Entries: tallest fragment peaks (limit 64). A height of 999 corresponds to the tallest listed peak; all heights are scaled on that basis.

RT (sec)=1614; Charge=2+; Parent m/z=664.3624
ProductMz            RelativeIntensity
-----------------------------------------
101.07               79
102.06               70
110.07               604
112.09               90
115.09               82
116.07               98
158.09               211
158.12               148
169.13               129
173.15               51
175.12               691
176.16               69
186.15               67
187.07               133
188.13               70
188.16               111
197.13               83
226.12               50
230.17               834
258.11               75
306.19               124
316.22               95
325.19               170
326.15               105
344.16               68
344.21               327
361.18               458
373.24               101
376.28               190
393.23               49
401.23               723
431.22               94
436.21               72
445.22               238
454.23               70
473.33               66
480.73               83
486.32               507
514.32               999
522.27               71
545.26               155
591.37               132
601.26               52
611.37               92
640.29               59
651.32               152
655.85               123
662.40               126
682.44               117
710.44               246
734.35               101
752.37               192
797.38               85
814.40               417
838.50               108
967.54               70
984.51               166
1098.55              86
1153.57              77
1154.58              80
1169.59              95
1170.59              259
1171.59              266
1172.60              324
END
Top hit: (+229.16)-NGLPVQEGER [very strong, 99%]
PTMs: a TMT 6/10/11-plex tag on the N-terminus | Formula: C53[13C]4H95N16[15N]O19 | Calculated monoisotopic mass: 1326.7095 Da | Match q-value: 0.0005 | Source protein: Myosin-binding protein C, slow-type (Mybpc1, A0A571BEN1) | Protein's organism: Mus musculus | Order taken from the database: G8-E9
Ions assigned: 175.12 is y1, 361.18 is y3, 814.40 is y7, 984.51 is y9, 344.21 is b1, 401.23 is b2, 514.32 is b3, 611.37 is b4, 710.44 is b5, 838.50 is b6, 967.54 is b7, 158.09 is y1-NH3, 344.16 is y3-NH3, 601.26 is y5-NH3, 797.38 is y7-NH3, 316.22 is a1, 373.24 is a2, 486.32 is a3, 682.44 is a5, 655.85 is p-NH3²⁺, 169.13 is PV-CO internal, 187.07 is EG internal, 197.13 is PV internal, 258.11 is QE internal, 325.19 is PVQ internal, 454.23 is PVQE internal, 640.29 is PVQEGE internal, 101.07 is immonium Q, 102.06 is immonium E, 112.09 is immonium R-NH3, 230.17 is intact tag

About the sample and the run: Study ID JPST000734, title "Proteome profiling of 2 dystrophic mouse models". Biological source: Mus musculus. Recorded for this sample: strain: C57BL/6 background; material: tibialis anterior muscle; health: mixed: healthy and Duchenne muscular dystrophy models; multiplexed genotypes: wild type, mdx, mdx52 (3 mice each); fraction: IEF fraction 57. Digestion of the proteins employed trypsin. Instrument = Q Exactive; fragmentation = HCD.